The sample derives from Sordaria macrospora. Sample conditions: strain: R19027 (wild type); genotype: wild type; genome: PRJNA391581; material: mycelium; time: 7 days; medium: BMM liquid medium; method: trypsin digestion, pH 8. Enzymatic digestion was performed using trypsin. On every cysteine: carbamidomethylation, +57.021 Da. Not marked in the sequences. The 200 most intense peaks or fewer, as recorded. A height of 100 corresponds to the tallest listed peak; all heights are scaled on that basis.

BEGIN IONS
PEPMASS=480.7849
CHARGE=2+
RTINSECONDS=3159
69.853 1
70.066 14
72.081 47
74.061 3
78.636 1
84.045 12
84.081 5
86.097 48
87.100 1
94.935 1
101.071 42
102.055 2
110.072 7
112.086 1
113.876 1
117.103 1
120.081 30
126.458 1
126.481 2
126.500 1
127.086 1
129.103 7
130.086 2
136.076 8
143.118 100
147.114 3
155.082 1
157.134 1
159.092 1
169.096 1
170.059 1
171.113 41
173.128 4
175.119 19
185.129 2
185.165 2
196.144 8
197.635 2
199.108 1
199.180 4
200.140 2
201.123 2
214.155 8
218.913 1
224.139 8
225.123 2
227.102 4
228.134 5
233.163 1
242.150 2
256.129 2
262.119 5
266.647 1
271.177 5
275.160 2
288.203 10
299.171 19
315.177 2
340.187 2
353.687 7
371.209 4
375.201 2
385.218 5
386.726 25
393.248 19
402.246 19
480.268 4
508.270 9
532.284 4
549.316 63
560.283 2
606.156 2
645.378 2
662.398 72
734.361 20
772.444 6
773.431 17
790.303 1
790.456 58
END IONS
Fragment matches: 72.08 is immonium V, 84.05 is immonium Q-NH3, 86.10 is immonium L/I, 87.10 is immonium L/I M+1, 101.07 is immonium Q, 112.09 is immonium R-NH3, 120.08 is immonium F, 143.12 is a2+, 171.11 is b2+, 175.12 is y1+, 200.14 is internal VQ-CO, 214.16 is internal QL-CO, 228.13 is internal VQ, 242.15 is internal QL, 262.12 is internal FN, 266.65 is y4-NH3++, 271.18 is a3+, 275.16 is y4++, 288.20 is y2+, 299.17 is b3+, 375.20 is internal LFN, 385.22 is y3-NH3+, 402.25 is y3+, 532.28 is y4-NH3+, 549.32 is y4+, 645.38 is y5-NH3+, 662.40 is y5+, 773.43 is y6-NH3+, 790.46 is y6+
Peptide: AVQLFNLR
Posterior probability: 99%
PTMs: none
Molecular formula: C44H73N13O11
Calculated monoisotopic mass: 959.5553 Da
Share of listed intensity explained: 75%
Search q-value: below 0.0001
Protein's organism: Sordaria macrospora
Neutral mass: 959.555 Da
Order not fixed by the main ion series: A1-V2